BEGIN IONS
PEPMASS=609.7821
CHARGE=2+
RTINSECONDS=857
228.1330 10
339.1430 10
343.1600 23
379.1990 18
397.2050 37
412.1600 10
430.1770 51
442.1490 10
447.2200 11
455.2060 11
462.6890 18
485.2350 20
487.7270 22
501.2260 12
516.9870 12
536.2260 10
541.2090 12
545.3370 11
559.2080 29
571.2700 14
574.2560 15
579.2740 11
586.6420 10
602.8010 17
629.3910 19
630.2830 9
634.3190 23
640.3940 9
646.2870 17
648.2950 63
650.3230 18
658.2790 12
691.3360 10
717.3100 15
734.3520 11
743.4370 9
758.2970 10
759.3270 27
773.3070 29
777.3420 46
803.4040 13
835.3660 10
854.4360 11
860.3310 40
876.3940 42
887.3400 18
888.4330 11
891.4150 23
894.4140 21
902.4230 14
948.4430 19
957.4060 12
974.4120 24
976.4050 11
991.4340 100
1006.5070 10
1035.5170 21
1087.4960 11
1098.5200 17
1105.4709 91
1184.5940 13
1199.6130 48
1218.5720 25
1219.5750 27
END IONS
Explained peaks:
991.4340 y8
1105.4709 y9
648.2950 y5
777.3420 y6
759.3270 y6-H2O
343.1600 b3
485.2350 y4
717.3100 b6-NH3
571.2700 b5
228.1330 b2
630.2830 y5-H2O
Possible peptides: {"LNDVEYHESI": "99%"}
Mods: none; Mass error: -5.6 ppm; Intensity explained: 31%; Cleavage: one end was not made by the enzyme; Order not fixed by the main ion series: H7-I10

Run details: Proteins were subjected to digestion with trypsin. Which instrument? timsTOF Pro.